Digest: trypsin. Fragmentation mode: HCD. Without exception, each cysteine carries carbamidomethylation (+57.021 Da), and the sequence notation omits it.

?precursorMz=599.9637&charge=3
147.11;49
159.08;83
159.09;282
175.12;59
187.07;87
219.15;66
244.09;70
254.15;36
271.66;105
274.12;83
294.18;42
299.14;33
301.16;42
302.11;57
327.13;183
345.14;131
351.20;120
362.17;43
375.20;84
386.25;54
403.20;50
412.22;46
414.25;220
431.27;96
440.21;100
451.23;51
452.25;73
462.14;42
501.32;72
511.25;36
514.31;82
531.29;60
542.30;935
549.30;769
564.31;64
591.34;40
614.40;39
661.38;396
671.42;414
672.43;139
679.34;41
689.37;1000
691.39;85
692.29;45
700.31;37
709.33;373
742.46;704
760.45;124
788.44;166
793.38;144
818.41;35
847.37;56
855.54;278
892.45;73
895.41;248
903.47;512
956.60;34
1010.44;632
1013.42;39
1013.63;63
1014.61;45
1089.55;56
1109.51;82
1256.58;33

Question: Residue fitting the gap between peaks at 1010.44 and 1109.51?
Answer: They sit 99.07 apart, and that matches valine (V) (residue mass 99.07).

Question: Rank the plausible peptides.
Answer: {"(carb)-RTIQFVDWCPTGFK": 0.99}

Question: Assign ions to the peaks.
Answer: y1+ +K = 147.11, y2+ +F = 294.18, y3+ +G = 351.20, y4+ +T = 452.25, y5+ +P = 549.30, y6+ +C = 709.33, y7+ +W = 895.41, y8+ +D = 1010.44, y9+ +V = 1109.51, y10+ +F = 1256.58, b2+ +(carb)-RT = 301.16, b3+ +I = 414.25, b4+ +Q = 542.30, b4++ = 271.66, b5+ +F = 689.37, b6+ +V = 788.44, b7+ +D = 903.47, b8+ +W = 1089.55, y5-H2O+ = 531.29, a3+ = 386.25, a4+ = 514.31, a5+ = 661.38, a6+ = 760.45, int(TG) = 159.08, int(DW-CO) = 274.12, int(DW) = 302.11, int(FVD) = 362.17, int(QFV) = 375.20, int(PTGF) = 403.20, int(DWC) = 462.14, Imm-W = 159.09

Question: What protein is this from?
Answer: Tubulin alpha-1A chain (TUBA1A, Q71U36), residues 339 to 352 (shared; other genes: 5).